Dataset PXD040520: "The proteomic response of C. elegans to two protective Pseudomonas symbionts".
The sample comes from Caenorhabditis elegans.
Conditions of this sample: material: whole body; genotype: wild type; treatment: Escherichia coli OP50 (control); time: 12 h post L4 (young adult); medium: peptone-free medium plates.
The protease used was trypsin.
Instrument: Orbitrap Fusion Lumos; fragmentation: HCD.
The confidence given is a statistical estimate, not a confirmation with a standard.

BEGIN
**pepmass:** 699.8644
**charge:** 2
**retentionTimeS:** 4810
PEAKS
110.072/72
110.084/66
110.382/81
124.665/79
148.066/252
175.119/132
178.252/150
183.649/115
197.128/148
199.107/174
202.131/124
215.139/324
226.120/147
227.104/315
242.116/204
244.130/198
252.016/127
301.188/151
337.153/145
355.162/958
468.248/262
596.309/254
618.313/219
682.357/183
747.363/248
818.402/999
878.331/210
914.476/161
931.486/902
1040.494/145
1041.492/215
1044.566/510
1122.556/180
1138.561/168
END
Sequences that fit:
1. [Delta:H(2)C(2)]-EAQLLAEEADRK - 85%
Bonds covered: 6 of 11
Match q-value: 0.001
From protein: Tropomyosin isoforms a/b/d/f (lev-11, Q22866)
Fragment ions:
| m/z | ion |
|---|---|
| 818.402 | y7 |
| 355.162 | b3 |
| 931.486 | y8 |
| 1044.566 | y9 |
| 227.104 | b2 |
| 468.248 | b4 |
| 747.363 | y6 |
| 618.313 | y5 |
| 199.107 | a2 |
| 337.153 | b3-H2O |